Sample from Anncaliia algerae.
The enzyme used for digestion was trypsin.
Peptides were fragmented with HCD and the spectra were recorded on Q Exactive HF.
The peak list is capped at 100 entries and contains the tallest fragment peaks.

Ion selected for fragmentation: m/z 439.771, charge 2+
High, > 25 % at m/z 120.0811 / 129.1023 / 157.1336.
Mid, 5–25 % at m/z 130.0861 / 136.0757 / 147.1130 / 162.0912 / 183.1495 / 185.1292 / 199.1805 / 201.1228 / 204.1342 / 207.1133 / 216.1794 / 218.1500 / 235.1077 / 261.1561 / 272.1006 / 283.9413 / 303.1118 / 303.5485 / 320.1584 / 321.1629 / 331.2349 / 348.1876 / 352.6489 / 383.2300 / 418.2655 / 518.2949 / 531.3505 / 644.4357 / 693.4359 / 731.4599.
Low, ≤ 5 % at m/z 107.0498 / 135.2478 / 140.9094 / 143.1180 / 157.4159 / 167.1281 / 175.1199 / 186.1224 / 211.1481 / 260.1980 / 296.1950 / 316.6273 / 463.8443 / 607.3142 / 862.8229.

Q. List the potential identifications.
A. {"FSIISLAK": "99%"}

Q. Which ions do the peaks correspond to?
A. 120.0811 imm F; 157.1336 internal LA-CO; 129.1023 y1-H2O; 348.1876 b3; 207.1133 a2; 147.1130 y1; 130.0861 y1-NH3; 418.2655 y4; 531.3505 y5; 644.4357 y6; 731.4599 y7; 185.1292 internal LA; 201.1228 y2-NH3; 235.1077 b2; 218.1500 y2; 331.2349 y3

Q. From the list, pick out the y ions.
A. y1, y2, y3, y4, y5, y6 and y7.